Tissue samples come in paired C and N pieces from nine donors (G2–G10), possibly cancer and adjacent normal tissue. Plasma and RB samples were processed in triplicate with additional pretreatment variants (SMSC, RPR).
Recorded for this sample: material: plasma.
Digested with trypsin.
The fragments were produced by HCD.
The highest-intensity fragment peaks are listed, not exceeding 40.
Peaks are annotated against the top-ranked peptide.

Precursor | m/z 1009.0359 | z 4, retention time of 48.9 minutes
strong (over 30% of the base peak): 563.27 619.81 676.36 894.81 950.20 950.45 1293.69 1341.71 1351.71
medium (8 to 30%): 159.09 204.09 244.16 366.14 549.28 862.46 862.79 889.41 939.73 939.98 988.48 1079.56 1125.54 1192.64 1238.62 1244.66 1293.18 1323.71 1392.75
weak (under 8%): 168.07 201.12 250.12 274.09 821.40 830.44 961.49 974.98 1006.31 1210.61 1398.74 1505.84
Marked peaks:
- y(2) +PK, 244.16
- y(10), 1079.56
- y(11) +L, 1192.64
- y(12) +T, 1293.69
- y(13) +V, 1392.75
- y(14) +L, 1505.84
- y(23)^2, 1244.66
- y(24)^2 +P, 1293.18
- y(24)^3, 862.46
- y(25)^2 +P, 1341.71
- y(25)^3, 894.81
- b(8), 889.41
- b(9) +V, 988.48
- b(10) +H, 1125.54
- b(10)^2, 563.27
- b(11) +L, 1238.62
- b(11)^2, 619.81
- b(12) +L, 1351.71
- b(12)^2, 676.36
- y(9)-NH3, 961.49
- a(12), 1323.71
- internal VT, 201.12
- y(24)^3 iso1, 862.79
Leading candidate: SGNTFRPEVHLLPPPSEELALNELVTLTCLARGFSPK
Match confidence: high, 90%
Modified residues: none | Formula: C181H290N48O54S | Matched intensity: 63% | Neutral mass: 4032.114 Da | Residues the ladder does not order: S1-E8, P15-E23, T28-S35, P36-K37